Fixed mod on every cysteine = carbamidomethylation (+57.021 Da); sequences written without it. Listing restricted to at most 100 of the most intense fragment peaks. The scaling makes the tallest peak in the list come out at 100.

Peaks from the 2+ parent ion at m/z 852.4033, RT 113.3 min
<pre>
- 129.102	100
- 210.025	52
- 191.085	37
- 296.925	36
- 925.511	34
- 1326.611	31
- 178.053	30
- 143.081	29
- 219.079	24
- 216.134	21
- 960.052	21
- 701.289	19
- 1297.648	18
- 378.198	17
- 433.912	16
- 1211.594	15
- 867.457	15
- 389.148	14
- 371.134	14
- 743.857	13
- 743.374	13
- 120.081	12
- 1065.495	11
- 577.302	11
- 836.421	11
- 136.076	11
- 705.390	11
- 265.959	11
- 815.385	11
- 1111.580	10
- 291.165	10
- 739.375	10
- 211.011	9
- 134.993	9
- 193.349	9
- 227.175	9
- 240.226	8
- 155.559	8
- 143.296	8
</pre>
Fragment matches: 291.165 y3 +KSG, 378.198 y4 +S, 739.375 y7 +FVD, 867.457 y8 +K, 1111.580 y10 +LM, 1297.648 y12 +EG, 743.374 y14^2 +ST, 219.079 b2 +SM, 1211.594 b11, 1326.611 b12 +D, 389.148 b4-18, 191.085 a2, 120.081 immonium F
Best candidate: SMSTEGLMKFVDSKSG
Reliability: high, 99%
PTMs: none
Precursor error: +0.8 ppm
Intensity explained: 30%
Bond coverage: 8 of 15
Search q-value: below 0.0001
Protein's organism: Homo sapiens
Measured neutral mass: 1702.792 Da
Order not fixed by the main ion series: S1-M2, S3-T4, E5-G6, L7-M8, F10-V11, K14-G16

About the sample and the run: The study covers Homo sapiens and Mus musculus. Digestion protease: trypsin. The measurements were made on Q Exactive.